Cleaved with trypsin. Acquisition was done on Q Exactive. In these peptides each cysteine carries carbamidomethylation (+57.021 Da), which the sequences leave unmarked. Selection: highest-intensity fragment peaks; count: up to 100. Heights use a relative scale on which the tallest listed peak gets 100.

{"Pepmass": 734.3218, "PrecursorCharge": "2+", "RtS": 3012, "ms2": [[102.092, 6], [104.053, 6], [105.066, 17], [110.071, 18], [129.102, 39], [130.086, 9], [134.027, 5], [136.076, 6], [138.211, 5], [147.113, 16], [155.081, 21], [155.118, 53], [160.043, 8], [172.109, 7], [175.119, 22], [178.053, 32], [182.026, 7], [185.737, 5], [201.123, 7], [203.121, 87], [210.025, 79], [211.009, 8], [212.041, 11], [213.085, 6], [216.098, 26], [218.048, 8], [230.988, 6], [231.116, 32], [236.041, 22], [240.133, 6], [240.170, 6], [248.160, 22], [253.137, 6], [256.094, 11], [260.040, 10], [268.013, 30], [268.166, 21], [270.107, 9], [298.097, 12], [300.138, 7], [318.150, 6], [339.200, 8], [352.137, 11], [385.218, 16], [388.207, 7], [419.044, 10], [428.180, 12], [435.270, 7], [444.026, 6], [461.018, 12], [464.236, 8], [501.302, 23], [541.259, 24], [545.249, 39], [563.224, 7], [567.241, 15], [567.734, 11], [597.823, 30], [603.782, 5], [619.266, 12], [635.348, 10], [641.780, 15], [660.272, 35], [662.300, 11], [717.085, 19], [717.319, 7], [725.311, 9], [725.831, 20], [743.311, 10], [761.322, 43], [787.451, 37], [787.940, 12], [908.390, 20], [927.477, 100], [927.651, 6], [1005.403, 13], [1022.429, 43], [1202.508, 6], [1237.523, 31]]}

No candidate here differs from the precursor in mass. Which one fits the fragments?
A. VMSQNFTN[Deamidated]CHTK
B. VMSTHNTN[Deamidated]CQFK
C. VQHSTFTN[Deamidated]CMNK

A, namely VMSQNFTN[Deamidated]CHTK. Matched fragment ions of the b and y series: 12 for A, 5 for B and 1 for C.

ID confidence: very high, 99%
Ions assigned:
203.121  a2
1022.429  y8
761.322  y6
129.102  y1-H2O
545.249  y4
660.272  y5
231.116  b2
1237.523  y10
248.160  y2
908.390  y7
110.071  imm H
385.218  y3
147.113  y1
567.241  y9-NH3^2+
1005.403  y8-NH3
619.266  y10^2+
743.311  y6-H2O
725.311  parent-H2O^2+
130.086  y1-NH3
300.138  b3-H2O
318.150  b3
104.053  imm M